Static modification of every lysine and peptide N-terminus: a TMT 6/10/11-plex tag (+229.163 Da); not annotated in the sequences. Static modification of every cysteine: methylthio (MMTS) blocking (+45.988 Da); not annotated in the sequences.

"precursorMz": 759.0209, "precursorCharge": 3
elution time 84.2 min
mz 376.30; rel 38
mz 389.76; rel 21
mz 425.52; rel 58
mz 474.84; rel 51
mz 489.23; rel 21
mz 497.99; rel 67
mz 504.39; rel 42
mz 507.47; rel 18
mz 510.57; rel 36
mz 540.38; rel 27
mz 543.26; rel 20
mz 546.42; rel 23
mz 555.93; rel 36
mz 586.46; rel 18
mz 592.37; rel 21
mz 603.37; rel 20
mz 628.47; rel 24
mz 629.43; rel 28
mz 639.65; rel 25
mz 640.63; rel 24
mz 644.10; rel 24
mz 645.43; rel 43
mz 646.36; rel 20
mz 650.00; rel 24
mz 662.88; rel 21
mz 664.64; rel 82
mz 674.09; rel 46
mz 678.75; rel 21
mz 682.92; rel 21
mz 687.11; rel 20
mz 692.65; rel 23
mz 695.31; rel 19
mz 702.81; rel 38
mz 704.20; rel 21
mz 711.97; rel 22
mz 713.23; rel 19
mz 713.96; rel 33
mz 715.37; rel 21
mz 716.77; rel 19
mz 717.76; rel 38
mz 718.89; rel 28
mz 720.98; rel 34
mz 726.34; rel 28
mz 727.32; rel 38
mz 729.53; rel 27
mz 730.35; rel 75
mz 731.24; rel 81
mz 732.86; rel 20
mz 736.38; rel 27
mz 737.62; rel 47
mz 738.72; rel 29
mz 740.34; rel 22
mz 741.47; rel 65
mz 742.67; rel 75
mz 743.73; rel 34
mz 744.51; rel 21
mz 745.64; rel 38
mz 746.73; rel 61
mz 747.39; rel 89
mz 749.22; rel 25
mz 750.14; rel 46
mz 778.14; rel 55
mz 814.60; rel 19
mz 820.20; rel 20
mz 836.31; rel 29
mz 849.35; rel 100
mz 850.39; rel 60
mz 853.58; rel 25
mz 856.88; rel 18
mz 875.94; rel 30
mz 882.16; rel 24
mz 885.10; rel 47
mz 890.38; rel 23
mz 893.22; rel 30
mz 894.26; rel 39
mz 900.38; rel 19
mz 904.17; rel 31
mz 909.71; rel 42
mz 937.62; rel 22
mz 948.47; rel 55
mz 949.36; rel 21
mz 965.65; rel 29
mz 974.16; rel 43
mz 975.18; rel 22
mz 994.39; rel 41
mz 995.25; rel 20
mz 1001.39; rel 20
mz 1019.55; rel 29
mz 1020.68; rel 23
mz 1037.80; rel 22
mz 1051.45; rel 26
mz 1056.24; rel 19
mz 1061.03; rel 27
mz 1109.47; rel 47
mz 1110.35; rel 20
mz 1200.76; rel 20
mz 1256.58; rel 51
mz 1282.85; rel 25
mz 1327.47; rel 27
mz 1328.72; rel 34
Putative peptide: AFTDNAVAFDTGFCHVER
Confidence: almost certain, 99%
Formula: C97[13C]4H148N25[15N]O30S2
Calculated mass: 2274.0401 Da
Explained intensity: 21%
Bond coverage: 9 of 17
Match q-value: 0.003
From protein: DNA repair endonuclease XPF (ERCC4, Q92889)
Location: 163-180
Species: Homo sapiens
Precursor neutral mass: 2274.041 Da
Stretches of unproven order: A1-N5, F13-C14, H15-R18
Peak identities:
| m/z | ion |
|---|---|
| 540.38 | y4 |
| 664.64 | y11^2 |
| 713.96 | y12^2 |
| 749.22 | y13^2 |
| 836.31 | y6 |
| 849.35 | b6 |
| 850.39 | b6 13C |
| 893.22 | y7 |
| 948.47 | b7 |
| 949.36 | b7 13C |
| 994.39 | y8 |
| 995.25 | y8 13C |
| 1019.55 | b8 |
| 1020.68 | b8 13C |
| 1109.47 | y9 |
| 1110.35 | y9 13C |
| 1256.58 | y10 |
| 1327.47 | y11 |

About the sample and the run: The sample was obtained from Homo sapiens. The digest was prepared with trypsin. MS2 spectra: CID, acquired on Orbitrap Fusion Lumos. Fragments were measured at unit resolution, so match them within 0.5 m/z.